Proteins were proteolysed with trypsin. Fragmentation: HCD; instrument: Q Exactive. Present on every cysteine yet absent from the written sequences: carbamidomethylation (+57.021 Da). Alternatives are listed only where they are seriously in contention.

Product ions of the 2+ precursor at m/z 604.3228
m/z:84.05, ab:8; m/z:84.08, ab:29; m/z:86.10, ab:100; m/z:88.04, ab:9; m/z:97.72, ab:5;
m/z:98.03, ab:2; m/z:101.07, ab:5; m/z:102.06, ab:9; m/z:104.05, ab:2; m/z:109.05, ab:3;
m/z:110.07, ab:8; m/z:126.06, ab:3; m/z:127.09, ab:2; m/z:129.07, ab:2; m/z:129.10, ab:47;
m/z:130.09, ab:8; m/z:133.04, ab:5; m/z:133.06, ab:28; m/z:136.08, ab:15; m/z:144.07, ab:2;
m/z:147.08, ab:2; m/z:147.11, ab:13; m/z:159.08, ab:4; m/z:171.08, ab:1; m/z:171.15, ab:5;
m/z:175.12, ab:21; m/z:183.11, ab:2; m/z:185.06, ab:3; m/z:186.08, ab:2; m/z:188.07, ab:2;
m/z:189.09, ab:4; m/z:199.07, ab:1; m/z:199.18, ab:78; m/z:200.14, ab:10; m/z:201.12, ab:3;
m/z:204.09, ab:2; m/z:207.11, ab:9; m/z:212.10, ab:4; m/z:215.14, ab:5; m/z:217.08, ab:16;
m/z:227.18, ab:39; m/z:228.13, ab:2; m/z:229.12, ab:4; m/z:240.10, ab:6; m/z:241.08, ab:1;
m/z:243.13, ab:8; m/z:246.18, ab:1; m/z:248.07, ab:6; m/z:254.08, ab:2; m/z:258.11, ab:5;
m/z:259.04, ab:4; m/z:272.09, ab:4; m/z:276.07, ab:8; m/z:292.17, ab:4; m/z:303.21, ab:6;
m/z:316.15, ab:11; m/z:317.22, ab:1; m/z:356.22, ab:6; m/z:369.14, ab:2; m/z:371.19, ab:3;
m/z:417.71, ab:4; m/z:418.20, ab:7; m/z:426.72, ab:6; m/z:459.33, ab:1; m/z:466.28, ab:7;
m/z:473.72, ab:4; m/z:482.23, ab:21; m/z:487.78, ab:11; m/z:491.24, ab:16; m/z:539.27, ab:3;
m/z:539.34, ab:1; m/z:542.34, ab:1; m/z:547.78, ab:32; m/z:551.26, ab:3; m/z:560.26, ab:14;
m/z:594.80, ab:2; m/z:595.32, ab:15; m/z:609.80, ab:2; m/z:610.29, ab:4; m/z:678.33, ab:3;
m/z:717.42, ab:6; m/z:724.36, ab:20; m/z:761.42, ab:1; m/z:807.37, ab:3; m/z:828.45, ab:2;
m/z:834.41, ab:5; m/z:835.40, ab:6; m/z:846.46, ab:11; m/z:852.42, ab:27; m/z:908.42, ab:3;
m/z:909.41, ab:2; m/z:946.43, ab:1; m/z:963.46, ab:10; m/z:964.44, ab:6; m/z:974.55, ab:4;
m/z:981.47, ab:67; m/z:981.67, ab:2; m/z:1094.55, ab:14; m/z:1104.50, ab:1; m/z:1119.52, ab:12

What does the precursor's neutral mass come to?
That works out to 1206.631 Da: (m/z − 1.00728) × 2.

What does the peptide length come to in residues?
The peptide has 9 residues.

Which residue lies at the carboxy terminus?
R (arginine).

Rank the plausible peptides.
ILEQEEYKR
Confidence: 99%

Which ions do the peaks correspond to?
imm L/I 86.10
a2 199.18
y7 981.47
b2 227.18
y8^2 547.78
imm K-17 84.08
y6 852.42
y7-18^2 482.23
y1 175.12
y5 724.36
y7^2 491.24
y4 595.32
imm Y 136.08
y8 1094.55
y7-18 963.46
imm E 102.06
LE internal 243.13
imm E-18 84.05
y6-17^2 418.20
y3 466.28
y6^2 426.72
y6-17 835.40
y2 303.21
EQ-18 internal 240.10
b3 356.22
y7-17 964.44
LE-28 internal 215.14
EQ internal 258.11
y6-18 834.41
imm Q 101.07
YK internal 292.17
y6-18^2 417.71
y8-17^2 539.27
LEQ internal 371.19

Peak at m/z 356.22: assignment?
That peak, m/z 356.22, is b3: the first 3 residues (ILE), charge 1+.

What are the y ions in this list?
y1, y2, y3, y4, y5, y6, y7 and y8.

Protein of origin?
Uncharacterized protein (NEMVEDRAFT_v1g93924, A7RUG0), residues 492 to 500.

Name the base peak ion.
m/z 86.10, ion imm L/I, the immonium ion of leucine or isoleucine.